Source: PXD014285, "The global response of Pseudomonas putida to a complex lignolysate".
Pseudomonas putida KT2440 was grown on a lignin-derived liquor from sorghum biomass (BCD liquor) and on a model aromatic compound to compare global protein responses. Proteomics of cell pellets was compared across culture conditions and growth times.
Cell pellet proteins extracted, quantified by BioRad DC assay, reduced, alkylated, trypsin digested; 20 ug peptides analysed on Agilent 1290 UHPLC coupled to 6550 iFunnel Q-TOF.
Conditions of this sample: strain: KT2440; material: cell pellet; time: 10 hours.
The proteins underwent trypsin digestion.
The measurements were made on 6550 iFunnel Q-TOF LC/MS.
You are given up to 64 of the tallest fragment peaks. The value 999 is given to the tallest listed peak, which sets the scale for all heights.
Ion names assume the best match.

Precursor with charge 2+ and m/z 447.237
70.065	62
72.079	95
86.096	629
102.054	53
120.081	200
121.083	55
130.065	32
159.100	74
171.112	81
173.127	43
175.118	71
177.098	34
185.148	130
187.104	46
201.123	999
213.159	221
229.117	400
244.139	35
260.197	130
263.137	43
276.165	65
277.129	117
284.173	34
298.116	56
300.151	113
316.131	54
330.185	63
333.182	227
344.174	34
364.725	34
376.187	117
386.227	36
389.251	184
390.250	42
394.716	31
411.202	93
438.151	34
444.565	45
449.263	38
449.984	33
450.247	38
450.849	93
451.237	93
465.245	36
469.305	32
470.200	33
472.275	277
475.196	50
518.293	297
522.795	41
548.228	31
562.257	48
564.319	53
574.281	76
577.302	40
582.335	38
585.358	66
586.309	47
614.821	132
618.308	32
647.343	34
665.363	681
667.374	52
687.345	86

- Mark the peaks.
  201.12 a_2, 665.36 y_5, 86.10 L/I immonium, 229.12 b_2, 518.29 y_4, 333.18 y_5++, 120.08 F immonium, 389.25 y_3, 376.19 b_3, 175.12 y_1, 276.17 y_2, 121.08 F immonium isotope, 102.05 E immonium, 647.34 y_5-H2O, 618.31 b_5

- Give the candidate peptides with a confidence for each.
  DLFELTR - 99%

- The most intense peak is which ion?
  Peak m/z 201.123 -> a_2: the first 2 residues (DL), charge 1+, minus CO.

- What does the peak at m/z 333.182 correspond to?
  At m/z 333.182: y_5++, corresponding to the last 5 residues (FELTR), charge 2+.

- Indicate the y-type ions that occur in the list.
  y1, y2, y3, y4 and y5.

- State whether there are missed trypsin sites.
  Count: 0.